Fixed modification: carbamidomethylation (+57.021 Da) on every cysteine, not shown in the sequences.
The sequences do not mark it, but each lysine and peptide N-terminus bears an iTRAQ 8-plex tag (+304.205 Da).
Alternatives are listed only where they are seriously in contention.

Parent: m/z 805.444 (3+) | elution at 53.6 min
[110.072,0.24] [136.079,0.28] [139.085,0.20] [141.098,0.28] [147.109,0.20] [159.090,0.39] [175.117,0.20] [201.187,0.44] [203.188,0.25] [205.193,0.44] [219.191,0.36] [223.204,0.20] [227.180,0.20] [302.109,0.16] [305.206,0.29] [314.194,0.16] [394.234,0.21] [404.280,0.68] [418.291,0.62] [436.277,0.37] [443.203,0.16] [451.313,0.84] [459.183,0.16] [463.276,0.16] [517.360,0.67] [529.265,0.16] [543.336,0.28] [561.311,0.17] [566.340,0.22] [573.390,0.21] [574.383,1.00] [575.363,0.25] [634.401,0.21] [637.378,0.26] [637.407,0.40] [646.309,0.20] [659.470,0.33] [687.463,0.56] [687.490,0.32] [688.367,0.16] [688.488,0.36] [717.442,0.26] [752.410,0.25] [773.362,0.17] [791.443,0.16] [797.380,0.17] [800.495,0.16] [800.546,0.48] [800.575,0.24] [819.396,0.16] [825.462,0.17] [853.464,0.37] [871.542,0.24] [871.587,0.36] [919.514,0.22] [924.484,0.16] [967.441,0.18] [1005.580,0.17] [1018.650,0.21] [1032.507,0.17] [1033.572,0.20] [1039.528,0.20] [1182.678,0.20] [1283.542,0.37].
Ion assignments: 574.383 -> b(3), 451.313 -> y(1), 404.280 -> b(1), 517.360 -> b(2), 687.463 -> b(4), 800.546 -> b(5), 159.090 -> imm W, 853.464 -> y(4), 871.587 -> b(6), 659.470 -> a(4), 752.410 -> y(3), 1039.528 -> y(6)
Candidate: VLGILAM[Oxidation]IDEGETDWK
Probability: 90%
Monoisotopic mass: 2413.3024 Da | Bonds covered: 10 of 15 | Protein: inorganic diphosphatase (PPA1, A0ABI7YW96) | Organism: Felis catus | Observed mass: 2413.310 Da | Order not shown by the fragments: M7-E10, G11-E12, D14-W15

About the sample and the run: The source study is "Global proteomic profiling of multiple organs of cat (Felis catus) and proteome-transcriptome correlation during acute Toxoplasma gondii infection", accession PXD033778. Species sampled: Felis catus. Sample details: time: 7 days post-infection. Enzyme: trypsin. The instrument in this experiment was TripleTOF 5600.